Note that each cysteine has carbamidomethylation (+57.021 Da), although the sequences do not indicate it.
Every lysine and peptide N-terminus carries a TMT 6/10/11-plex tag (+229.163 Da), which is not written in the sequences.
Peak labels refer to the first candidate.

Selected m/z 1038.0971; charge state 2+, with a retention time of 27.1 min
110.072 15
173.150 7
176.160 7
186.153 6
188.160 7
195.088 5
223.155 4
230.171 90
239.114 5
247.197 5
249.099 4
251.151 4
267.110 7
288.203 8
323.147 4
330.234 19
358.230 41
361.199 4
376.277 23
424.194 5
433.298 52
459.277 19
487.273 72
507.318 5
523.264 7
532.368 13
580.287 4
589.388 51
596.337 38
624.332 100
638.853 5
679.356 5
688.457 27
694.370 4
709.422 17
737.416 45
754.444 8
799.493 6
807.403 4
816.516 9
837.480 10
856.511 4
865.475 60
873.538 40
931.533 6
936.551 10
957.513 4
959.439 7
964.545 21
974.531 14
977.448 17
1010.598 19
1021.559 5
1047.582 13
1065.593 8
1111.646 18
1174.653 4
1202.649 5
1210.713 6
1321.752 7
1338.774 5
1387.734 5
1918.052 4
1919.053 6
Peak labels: 110.072 is imm H; 195.088 is int(HG); 223.155 is int(HI-CO); 230.171 is tag ion; 239.114 is int(TH); 249.099 is int(EH-H2O); 251.151 is int(HI); 267.110 is int(EH); 323.147 is int(HGQ); 330.234 is a1+; 358.230 is b1+; 376.277 is y1+; 424.194 is int(THGQ); 433.298 is y2+; 459.277 is a2+; 487.273 is b2+; 532.368 is y3+; 589.388 is y4+; 596.337 is a3+; 624.332 is b3+; 688.457 is y5+; 694.370 is b10++; 709.422 is a4+; 737.416 is b4+; 799.493 is y6-NH3+; 816.516 is y6+; 837.480 is a5+; 856.511 is y7-NH3+; 865.475 is b5+; 873.538 is y7+; 936.551 is a6+; 964.545 is b6+; 1010.598 is y8+; 1047.582 is b7-H2O+; 1065.593 is b7+; 1111.646 is y9+; 1174.653 is a8+; 1202.649 is b8+; 1210.713 is y10+; 1321.752 is y11-NH3+; 1338.774 is y11+; 1387.734 is b10+
ID: QEHIQVTHGQVGVGK
ID confidence: 0.99
Mods: only the fixed ones | Chemical formula: C85[13C]8H153N25[15N]2O26 | Calculated mass: 2074.1689 Da | Error: +5.2 ppm | Intensity explained: 86% | Taxon: Mus musculus | Neutral mass: 2074.180 Da | Order not shown by the fragments: none

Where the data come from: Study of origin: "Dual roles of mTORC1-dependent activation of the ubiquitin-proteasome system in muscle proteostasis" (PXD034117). In terms of species, the sample is from Mus musculus. Recorded for this sample: material: skeletal muscle. For digestion, trypsin was used. Spectra were acquired on Q Exactive HF.